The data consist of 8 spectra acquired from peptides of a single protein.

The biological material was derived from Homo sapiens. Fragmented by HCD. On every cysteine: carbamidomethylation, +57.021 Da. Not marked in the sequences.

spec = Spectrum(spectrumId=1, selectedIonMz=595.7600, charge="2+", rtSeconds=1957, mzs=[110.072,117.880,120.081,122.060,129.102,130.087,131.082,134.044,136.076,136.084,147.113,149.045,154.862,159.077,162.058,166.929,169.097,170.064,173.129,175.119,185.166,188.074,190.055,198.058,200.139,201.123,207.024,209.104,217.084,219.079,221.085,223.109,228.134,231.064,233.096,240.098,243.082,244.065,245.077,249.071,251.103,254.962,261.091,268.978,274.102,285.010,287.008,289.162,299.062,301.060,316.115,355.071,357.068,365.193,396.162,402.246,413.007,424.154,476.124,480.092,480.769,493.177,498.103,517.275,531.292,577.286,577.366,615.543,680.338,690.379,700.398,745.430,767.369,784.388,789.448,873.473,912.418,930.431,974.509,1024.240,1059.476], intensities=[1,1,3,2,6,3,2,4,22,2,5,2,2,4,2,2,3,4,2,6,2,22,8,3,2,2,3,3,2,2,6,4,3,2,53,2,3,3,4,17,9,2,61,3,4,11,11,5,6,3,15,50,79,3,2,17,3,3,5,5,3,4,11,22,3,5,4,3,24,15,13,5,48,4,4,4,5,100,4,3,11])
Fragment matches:
y1: 175.119
y2: 289.162
y3: 402.246
y4: 517.275
y5: 680.338
y6: 767.369
y7: 930.431
y8: 1059.476
b2: 261.091
b3: 424.154
y7-H2O: 912.418
b2-H2O: 243.082
b4-H2O: 493.177
a2: 233.096
a3: 396.162
internal IN-CO: 200.139
internal YS-CO: 223.109
internal IN: 228.134
internal YS: 251.103
immonium Y: 136.076
Possible sequences:
#1 MEYSYDINR | 99%

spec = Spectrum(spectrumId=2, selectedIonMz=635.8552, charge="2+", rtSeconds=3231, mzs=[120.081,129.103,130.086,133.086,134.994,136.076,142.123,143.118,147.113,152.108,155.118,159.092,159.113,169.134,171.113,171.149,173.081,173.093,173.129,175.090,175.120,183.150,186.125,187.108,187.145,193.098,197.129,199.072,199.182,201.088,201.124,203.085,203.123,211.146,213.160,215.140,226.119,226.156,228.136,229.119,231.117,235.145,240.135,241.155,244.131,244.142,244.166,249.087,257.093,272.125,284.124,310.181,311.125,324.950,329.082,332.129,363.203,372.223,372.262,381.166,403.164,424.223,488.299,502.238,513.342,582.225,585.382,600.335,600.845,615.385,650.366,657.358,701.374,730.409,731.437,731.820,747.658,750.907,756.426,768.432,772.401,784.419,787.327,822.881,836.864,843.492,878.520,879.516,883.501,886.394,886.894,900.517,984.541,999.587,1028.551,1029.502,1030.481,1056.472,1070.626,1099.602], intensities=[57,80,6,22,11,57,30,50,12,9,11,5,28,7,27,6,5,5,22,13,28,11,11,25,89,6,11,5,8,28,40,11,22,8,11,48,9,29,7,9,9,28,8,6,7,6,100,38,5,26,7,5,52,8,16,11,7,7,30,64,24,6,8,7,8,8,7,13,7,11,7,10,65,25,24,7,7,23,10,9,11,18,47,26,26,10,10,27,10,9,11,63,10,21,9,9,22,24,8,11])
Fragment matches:
y1: 147.113
y2: 244.166
y3: 372.262
y5: 615.385
y6: 730.409
y7: 843.492
y8: 900.517
y9: 999.587
y10: 1070.626
y11²⁺: 600.335
b2: 201.088
b3: 272.125
b8: 784.419
y1-H2O: 129.103
y1-NH3: 130.086
y2-H2O: 226.156
y8-NH3: 883.501
a2: 173.093
a3: 244.131
a8: 756.426
Possible sequences:
#1 AEAVGIDKDKPK | 99%

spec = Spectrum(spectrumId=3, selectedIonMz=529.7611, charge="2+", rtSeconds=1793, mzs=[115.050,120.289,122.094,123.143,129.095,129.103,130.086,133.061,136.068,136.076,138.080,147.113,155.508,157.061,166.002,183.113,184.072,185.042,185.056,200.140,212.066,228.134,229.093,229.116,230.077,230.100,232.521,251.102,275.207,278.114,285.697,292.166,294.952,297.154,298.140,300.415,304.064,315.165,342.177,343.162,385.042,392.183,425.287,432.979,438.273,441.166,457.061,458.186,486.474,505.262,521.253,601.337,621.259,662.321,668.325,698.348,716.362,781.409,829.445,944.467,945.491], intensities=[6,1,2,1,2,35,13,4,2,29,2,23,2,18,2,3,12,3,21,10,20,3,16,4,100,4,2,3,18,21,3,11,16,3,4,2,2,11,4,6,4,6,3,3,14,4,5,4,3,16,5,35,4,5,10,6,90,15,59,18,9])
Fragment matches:
y1: 147.113
y2: 275.207
y3: 438.273
y4: 601.337
y5: 716.362
y6: 829.445
y7: 944.467
b2: 230.077
b3: 343.162
b4: 458.186
b5: 621.259
y1-H2O: 129.103
y1-NH3: 130.086
y5-H2O: 698.348
b2-H2O: 212.066
b4-NH3: 441.166
a3: 315.165
precursor-NH3²⁺: 521.253
internal N[Deamidated]I: 229.116
internal YK: 292.166
internal IDY: 392.183
immonium Y: 136.076
Possible sequences:
#1 NN[Deamidated]IDYYKK | 90%
#2 N[Deamidated]NIDYYKK | 10%
The peaks do not settle the modification site.

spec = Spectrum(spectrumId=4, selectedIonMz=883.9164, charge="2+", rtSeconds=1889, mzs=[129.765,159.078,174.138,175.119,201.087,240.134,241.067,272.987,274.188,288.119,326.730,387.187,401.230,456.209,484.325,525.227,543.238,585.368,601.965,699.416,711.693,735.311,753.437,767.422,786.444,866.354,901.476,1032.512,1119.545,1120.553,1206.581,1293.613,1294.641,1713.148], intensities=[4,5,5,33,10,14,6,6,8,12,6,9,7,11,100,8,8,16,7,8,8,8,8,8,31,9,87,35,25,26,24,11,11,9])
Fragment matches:
y1: 175.119
y2: 274.188
y4: 484.325
y5: 585.368
y6: 699.416
y7: 786.444
y8: 901.476
y9: 1032.512
y10: 1119.545
y11: 1206.581
y12: 1293.613
b4: 387.187
b8: 735.311
b9: 866.354
b3-H2O: 240.134
b5-H2O: 456.209
b6-H2O: 543.238
internal SA: 159.078
internal AE: 201.087
internal SAE: 288.119
y10 13C: 1120.553
Possible sequences:
#1 VSAESSSSMN[Deamidated]SNTPLVR | 99%

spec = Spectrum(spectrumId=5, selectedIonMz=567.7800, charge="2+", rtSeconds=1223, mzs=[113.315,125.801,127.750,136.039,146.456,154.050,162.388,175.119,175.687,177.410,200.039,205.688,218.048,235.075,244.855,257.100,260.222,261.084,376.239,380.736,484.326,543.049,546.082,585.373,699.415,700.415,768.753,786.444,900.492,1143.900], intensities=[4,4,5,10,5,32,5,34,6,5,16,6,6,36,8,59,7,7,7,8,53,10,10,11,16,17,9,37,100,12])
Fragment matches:
y1: 175.119
y4: 484.326
y5: 585.373
y6: 699.415
y7: 786.444
y8: 900.492
b2: 235.075
Possible sequences:
#1 SM[Oxidation]NSNTPLVR | 99%

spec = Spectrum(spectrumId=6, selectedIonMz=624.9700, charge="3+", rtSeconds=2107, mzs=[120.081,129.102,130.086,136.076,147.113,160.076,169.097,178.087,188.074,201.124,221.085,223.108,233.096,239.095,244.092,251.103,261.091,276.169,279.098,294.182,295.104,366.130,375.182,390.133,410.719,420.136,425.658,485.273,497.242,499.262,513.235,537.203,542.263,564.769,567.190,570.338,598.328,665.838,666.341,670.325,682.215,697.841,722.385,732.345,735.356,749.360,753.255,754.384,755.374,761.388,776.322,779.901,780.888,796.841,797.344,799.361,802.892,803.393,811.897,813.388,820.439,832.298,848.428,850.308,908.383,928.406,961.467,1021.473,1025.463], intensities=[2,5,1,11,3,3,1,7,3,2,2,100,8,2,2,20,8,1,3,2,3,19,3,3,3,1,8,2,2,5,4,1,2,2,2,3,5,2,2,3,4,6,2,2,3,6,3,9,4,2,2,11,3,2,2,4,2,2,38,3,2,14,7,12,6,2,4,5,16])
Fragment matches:
y1: 147.113
y2: 294.182
y4: 542.263
y5: 670.325
y6: 799.361
y7: 928.406
y8: 1025.463
y8²⁺: 513.235
y11²⁺: 697.841
y12²⁺: 754.384
y13²⁺: 811.897
b2: 251.103
b3: 366.130
b6: 749.360
b6²⁺: 375.182
b7: 848.428
y1-H2O: 129.102
y1-NH3: 130.086
y2-H2O: 276.169
y8-CH4SO: 961.467
y11-CH4SO²⁺: 665.838
y12-CH4SO²⁺: 722.385
y13-CH4SO²⁺: 779.901
y13-H2O²⁺: 802.892
b2-H2O: 233.096
a2: 223.108
internal YD: 279.098
internal DINR: 499.262
immonium F: 120.081
immonium Y: 136.076
y11-CH4SO²⁺ 13C: 666.341
y13-H2O²⁺ 13C: 803.393
Possible sequences:
#1 SYDINRVPEEQM[Oxidation]TFK | 90%

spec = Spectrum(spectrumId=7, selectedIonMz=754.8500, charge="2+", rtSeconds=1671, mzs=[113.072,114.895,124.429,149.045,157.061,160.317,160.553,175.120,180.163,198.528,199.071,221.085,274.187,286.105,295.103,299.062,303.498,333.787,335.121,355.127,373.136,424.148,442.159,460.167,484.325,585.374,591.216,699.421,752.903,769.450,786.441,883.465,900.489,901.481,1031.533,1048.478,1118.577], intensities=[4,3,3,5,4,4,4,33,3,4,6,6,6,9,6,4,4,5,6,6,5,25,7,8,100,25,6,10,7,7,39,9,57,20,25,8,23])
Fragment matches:
y1: 175.120
y2: 274.187
y4: 484.325
y5: 585.374
y6: 699.421
y7: 786.441
y8: 900.489
y9: 1031.533
y10: 1118.577
y8-NH3: 883.465
b2-H2O: 199.071
b3-H2O: 286.105
b4-H2O: 373.136
b5-H2O: 460.167
b6-H2O: 591.216
Possible sequences:
#1 ESSSSMNSNTPLVR | 90%

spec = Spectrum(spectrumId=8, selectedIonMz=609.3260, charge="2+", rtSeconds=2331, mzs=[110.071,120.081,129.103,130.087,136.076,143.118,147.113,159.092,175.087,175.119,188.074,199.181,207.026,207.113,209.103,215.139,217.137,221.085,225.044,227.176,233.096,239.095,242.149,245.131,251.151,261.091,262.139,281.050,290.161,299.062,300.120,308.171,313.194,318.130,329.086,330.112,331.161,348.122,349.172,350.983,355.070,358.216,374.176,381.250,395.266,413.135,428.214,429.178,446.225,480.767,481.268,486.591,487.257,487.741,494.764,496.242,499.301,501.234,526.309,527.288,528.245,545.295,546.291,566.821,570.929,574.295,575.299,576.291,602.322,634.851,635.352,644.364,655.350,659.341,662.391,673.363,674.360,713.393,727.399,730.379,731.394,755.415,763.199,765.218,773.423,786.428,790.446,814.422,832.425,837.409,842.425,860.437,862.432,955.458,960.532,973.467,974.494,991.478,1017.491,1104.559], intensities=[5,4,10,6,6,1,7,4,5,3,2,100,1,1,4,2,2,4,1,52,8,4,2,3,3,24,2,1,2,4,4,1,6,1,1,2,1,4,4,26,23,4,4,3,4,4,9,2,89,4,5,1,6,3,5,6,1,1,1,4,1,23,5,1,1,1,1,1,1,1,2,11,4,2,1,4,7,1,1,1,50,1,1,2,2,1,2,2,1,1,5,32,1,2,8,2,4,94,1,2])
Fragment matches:
y1: 147.113
y2: 262.139
y3: 349.172
y4: 446.225
y5: 545.295
y6: 644.364
y7: 731.394
y8: 860.437
y9: 991.478
y9²⁺: 496.242
y10: 1104.559
b2: 227.176
b3: 358.216
b4: 487.257
b5: 574.295
b6: 673.363
y1-H2O: 129.103
y1-NH3: 130.087
y3-H2O: 331.161
y4-H2O: 428.214
y5-H2O: 527.288
y8-H2O: 842.425
y9-H2O: 973.467
b6-H2O: 655.350
a2: 199.181
internal IM-CO: 217.137
internal ME-CO: 233.096
internal IM: 245.131
internal ME: 261.091
internal PSD: 300.120
internal MES-H2O: 330.112
internal MES: 348.122
internal IME: 374.176
Possible sequences:
#1 LIMESVVPSDK | 99%

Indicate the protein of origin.
Fibroblast growth factor receptor 2 (FGFR2, P21802).

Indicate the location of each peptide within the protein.
LIMESVVPSDK (216-226), VSAESSSSMNSNTPLVR (430-446), ESSSSMNSNTPLVR (433-446), SMNSNTPLVR (437-446), AEAVGIDKDKPK (498-509), MEYSYDINR (584-592), SYDINRVPEEQMTFK (587-601), NNIDYYKK (652-659).

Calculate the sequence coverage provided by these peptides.
Together they cover 66 out of 821 residues (8%).